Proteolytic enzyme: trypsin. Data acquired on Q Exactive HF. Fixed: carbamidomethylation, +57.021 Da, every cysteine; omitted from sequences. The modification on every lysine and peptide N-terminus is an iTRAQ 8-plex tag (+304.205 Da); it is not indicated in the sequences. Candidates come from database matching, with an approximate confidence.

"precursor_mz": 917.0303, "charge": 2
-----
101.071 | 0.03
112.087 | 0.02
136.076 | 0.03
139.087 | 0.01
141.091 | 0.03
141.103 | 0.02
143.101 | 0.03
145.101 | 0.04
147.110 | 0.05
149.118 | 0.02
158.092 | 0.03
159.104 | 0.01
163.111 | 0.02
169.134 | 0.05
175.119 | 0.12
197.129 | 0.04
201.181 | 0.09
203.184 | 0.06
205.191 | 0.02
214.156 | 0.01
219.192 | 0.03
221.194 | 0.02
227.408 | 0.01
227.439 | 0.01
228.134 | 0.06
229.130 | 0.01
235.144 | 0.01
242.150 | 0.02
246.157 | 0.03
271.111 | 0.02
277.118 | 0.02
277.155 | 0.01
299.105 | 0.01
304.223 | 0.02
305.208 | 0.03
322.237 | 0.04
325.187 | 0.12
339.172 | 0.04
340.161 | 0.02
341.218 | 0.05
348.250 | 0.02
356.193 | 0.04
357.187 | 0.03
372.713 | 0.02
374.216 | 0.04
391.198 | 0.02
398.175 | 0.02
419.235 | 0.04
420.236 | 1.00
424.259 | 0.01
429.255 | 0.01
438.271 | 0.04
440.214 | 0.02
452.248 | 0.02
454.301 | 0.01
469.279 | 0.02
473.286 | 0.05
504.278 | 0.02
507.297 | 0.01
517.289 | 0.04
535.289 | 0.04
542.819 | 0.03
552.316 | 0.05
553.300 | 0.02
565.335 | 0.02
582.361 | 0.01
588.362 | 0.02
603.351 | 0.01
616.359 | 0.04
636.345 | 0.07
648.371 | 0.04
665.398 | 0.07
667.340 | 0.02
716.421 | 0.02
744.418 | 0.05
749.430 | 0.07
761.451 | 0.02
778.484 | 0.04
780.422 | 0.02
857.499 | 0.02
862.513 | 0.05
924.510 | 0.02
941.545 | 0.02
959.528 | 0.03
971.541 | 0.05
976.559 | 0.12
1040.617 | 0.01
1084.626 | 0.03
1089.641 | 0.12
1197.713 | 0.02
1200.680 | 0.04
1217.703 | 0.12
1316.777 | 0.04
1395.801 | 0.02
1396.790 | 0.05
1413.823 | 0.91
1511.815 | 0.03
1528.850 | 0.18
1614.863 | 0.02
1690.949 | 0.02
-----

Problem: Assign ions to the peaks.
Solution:
420.236: b1
1413.823: y12
1089.641: y9
325.187: int(PVQ)
1217.703: y10
175.119: y1
976.559: y8
665.398: int(PVQLNL)
636.345: y5
749.430: y6
228.134: int(VQ)
971.541: b6
552.316: int(PVQLN)
341.218: int(VQL)
862.513: y7
744.418: b4
473.286: y4
1396.790: y12-17
169.134: int(PV-28)
616.359: b3
197.129: int(PV)
356.193: int(QLN)
374.216: y3
1316.777: y11
1200.680: y10-17
438.271: int(PVQL)
517.289: b2
101.071: immonium Q
246.157: y2
136.076: immonium Y
158.092: y1-17
959.528: y8-17
1084.626: b7
357.187: y3-17
857.499: b5
469.279: int(QLNL)
504.278: int(NLLY)
242.150: int(QL)
112.087: immonium R-17
1197.713: b8
391.198: int(YVQ)
588.362: a3
716.421: a4
229.130: y2-17
454.301: int(LNLL)
277.155: int(LY)
214.156: int(QL-28)

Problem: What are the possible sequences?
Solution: DPVQLNLLYVQAR, 0.99